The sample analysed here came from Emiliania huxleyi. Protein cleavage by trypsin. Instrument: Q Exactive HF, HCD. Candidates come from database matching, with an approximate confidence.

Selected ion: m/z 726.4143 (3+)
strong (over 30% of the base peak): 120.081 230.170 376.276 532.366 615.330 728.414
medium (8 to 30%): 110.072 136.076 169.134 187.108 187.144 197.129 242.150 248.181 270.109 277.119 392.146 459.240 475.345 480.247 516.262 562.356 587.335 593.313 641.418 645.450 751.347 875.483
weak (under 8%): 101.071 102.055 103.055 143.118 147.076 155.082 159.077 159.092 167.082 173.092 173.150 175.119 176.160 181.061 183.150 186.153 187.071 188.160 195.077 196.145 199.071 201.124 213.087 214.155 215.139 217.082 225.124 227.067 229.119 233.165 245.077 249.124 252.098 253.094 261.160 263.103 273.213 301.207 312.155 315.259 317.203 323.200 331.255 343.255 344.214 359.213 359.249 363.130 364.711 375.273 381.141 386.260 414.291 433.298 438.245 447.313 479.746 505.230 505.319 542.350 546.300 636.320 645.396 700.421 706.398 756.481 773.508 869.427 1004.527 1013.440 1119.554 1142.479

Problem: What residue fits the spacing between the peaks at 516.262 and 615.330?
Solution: The gap amounts to 99.068; the matching residue is valine (V) at residue mass 99.068.

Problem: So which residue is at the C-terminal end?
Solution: K, lysine.

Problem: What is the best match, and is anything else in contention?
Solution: (tmt)-NDGVLFEDATLQIGVK(tmt) (99%)

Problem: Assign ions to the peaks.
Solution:
  376.28 y1
  475.35 y2
  532.37 y3
  645.45 y4
  773.51 y5
  344.21 b1
  459.24 b2
  516.26 b3
  615.33 b4
  728.41 b5
  875.48 b6
  1004.53 b7
  1119.55 b8
  359.25 y1-NH3
  756.48 y5-NH3
  587.34 a4
  700.42 a5
  155.08 int AT-H2O
  159.08 int DA-CO
  173.09 int AT
  187.07 int DA
  187.14 int TL-CO
  197.13 int TL-H2O
  214.16 int LQ-CO
  215.14 int TL
  217.08 int ED-CO
  227.07 int ED-H2O
  233.17 int LF-CO
  242.15 int LQ
  245.08 int ED
  249.12 int FE-CO
  261.16 int LF
  277.12 int FE
  392.15 int FED
  505.23 int LFED
  101.07 imm. Q
  102.06 imm. E
  120.08 imm. F
  230.17 whole tag

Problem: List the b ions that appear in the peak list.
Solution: b1, b2, b3, b4, b5, b6, b7 and b8.